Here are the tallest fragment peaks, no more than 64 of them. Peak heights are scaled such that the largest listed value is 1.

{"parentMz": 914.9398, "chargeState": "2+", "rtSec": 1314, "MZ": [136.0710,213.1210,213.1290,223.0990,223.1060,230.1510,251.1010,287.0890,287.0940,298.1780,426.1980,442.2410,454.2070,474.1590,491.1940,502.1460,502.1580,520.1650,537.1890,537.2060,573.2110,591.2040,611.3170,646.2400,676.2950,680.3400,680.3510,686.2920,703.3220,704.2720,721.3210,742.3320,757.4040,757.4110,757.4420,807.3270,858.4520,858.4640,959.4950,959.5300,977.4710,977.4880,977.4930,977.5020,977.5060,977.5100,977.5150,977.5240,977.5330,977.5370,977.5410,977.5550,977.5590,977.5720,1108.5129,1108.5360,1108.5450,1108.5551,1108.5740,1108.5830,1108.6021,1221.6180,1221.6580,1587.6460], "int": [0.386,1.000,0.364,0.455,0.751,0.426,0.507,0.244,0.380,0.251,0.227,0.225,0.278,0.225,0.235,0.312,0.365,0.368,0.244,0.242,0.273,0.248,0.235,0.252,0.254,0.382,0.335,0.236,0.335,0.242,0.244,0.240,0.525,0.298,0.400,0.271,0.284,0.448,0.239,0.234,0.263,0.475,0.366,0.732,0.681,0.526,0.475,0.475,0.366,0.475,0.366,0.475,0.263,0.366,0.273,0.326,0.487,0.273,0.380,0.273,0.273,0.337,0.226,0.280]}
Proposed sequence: SYGNDALMPSLTETKTT 0.90
Modifications: none
Intensity explained: 23%
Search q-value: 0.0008
Source protein: Amyloid-beta precursor protein (APP, P05067)
Organism: Homo sapiens
Fragment assignments:
- a2, 223.1060
- b2, 251.1010
- internal GND, 287.0940
- internal PSL, 298.1780
- b5-NH3, 520.1650
- b5, 537.1890
- b6-NH3, 591.2040
- y11²⁺, 611.3170
- y6, 680.3510
- b7-H2O, 703.3220
- b7-NH3, 704.2720
- b7, 721.3210
- y9-H2O, 959.4950
- y9, 977.5150
- y10, 1108.5551
- y11, 1221.6580

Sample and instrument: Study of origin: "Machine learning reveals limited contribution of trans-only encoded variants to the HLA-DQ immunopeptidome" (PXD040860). The biological material was derived from Homo sapiens. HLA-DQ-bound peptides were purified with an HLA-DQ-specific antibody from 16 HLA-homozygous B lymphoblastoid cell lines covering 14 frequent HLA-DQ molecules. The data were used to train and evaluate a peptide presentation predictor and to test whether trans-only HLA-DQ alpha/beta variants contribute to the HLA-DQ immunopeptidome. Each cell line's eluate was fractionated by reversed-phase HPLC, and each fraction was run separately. Protease treatment was omitted before the peptides were measured. The measurements were made on TripleTOF 5600.